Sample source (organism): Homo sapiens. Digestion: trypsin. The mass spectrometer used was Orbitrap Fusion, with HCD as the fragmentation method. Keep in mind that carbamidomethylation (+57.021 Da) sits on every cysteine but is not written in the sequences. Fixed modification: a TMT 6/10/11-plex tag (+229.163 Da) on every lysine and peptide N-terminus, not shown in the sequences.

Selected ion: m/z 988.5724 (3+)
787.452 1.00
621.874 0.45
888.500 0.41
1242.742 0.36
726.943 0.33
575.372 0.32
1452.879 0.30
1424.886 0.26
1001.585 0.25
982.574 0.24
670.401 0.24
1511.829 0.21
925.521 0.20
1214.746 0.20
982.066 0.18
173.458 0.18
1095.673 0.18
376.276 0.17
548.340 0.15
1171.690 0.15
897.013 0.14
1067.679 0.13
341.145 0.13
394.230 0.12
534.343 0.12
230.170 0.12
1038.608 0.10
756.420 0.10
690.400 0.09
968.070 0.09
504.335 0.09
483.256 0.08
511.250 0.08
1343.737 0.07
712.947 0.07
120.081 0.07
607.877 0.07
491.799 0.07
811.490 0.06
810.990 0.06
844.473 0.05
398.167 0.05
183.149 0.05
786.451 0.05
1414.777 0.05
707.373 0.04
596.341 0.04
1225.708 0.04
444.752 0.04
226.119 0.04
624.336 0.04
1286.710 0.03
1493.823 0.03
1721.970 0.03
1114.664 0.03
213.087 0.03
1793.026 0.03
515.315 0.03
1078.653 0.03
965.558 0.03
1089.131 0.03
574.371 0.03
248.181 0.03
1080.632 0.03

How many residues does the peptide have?
The peptide is 24 residues long.

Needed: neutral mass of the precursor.
With 1.00728 as the proton mass, (m/z − 1.00728) × 3 = 2962.695 Da.

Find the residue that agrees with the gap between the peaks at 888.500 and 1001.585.
Gap: 113.085 | Match: leucine or isoleucine (L/I) | Residue mass: 113.084

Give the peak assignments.
y1 +K: 376.276
y2 +Q: 504.335
y3 +A: 575.372
y4 +D: 690.400
y5 +P: 787.452
y5++: 394.230
y6 +T: 888.500
y6++: 444.752
y7 +L: 1001.585
y8 +L: 1114.664
y9 +G: 1171.690
y10 +D: 1286.710
y11 +G: 1343.737
y12 +A: 1414.777
y13 +P: 1511.829
y13++: 756.420
y15 +PL: 1721.970
b2 +ER: 515.315
b7++: 491.799
b8 +I: 1095.673
b8++: 548.340
b9 +F: 1242.742
b9++: 621.874
b10++ +P: 670.401
b11 +L: 1452.879
b11++: 726.943
b13++ +PA: 810.990
b15 +GD: 1793.026
b15++: 897.013
b16++ +G: 925.521
b17++ +L: 982.066
b18++ +L: 1038.608
b19++ +T: 1089.131
y13-H2O: 1493.823
b7-NH3: 965.558
b8-NH3: 1078.653
b9-NH3: 1225.708
a8: 1067.679
a9: 1214.746
a11: 1424.886
PD internal: 213.087
PAG internal: 226.119
PAGD internal: 341.145
PAGDG internal: 398.167
PAGDGL internal: 511.250
F immonium: 120.081
whole tag: 230.170
b13++ iso1: 811.490
b17++ iso1: 982.574

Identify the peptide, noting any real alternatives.
ERPISLGIFPLPAGDGLLTPDAQK, probability 95%

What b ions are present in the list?
b2, b7, b8, b9, b10, b11, b13, b15, b16, b17, b18 and b19.

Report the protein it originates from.
C-Jun-amino-terminal kinase-interacting protein 4 (SPAG9, O60271), residues 199 to 222.

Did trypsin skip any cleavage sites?
Count: 0.